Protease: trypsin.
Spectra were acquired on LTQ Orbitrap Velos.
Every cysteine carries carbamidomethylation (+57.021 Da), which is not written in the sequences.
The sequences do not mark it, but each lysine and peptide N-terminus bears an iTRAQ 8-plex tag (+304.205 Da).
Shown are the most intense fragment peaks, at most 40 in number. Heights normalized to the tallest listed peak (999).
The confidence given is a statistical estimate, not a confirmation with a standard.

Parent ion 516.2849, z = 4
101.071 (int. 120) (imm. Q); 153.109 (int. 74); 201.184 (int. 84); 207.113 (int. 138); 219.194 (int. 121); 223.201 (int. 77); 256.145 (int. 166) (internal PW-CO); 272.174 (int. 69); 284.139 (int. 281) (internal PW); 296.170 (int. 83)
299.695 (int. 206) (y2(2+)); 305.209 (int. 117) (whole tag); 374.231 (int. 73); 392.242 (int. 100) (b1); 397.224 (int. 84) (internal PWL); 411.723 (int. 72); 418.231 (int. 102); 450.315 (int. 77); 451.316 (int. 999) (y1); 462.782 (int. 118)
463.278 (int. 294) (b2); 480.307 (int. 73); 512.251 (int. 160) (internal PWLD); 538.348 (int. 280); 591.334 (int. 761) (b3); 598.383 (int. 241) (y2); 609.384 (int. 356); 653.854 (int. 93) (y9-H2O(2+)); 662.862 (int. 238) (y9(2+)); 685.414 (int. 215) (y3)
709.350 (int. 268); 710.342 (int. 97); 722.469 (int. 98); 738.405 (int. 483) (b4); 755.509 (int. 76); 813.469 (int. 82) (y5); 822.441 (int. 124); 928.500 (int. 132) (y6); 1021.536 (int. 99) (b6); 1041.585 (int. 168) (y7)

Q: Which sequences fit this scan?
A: SAQFPWLDGASFK, near certain

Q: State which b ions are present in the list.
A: b1, b2, b3, b4 and b6.

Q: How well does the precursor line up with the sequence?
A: -1.9 ppm, based on a calculated m/z of 516.2859.

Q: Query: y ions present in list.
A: y1, y2, y3, y5, y6, y7 and y9.

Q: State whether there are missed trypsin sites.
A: Zero.